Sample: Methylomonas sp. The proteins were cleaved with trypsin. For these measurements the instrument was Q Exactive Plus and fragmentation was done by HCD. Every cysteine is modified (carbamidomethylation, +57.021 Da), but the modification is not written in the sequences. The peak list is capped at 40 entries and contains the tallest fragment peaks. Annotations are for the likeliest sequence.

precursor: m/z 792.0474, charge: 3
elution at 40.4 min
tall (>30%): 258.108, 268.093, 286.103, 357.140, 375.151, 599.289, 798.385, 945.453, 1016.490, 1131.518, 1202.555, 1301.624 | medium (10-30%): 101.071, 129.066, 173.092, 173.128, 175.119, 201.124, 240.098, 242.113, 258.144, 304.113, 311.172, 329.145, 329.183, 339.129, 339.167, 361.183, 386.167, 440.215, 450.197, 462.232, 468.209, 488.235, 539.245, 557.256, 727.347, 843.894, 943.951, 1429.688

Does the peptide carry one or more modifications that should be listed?
No, there is none to report.

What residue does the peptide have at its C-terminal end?
Arginine (R).

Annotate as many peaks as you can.
ion	m/z
y1 +R	175.119
y3 +AD	361.183
y4 +T	462.232
y5 +H	599.289
y6 +Q	727.347
y7 +A	798.385
y9 +AF	1016.490
y10 +D	1131.518
y11 +A	1202.555
y12 +V	1301.624
y16++	843.894
y18++ +SL	943.951
b3 +DST	304.113
b4 +A	375.151
b5 +L	488.235
b10	945.453
b15	1429.688
b3-H2O	286.103
b4-H2O	357.140
b6-H2O	557.256
internal-GA	129.066
internal-TA	173.092
internal-LS-CO	173.128
internal-LS	201.124
internal-EQ-H2O	240.098
internal-EQ	258.108
internal-SLG	258.144
internal-AEQ	329.145
internal-SLGA	329.183
internal-GAEQ	386.167
imm Q	101.071

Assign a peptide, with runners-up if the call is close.
DSTALSLGAEQVADAFAQHTADR
Match probability: 99%
Other contenders: none close

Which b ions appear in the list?
b3, b4, b5, b10 and b15.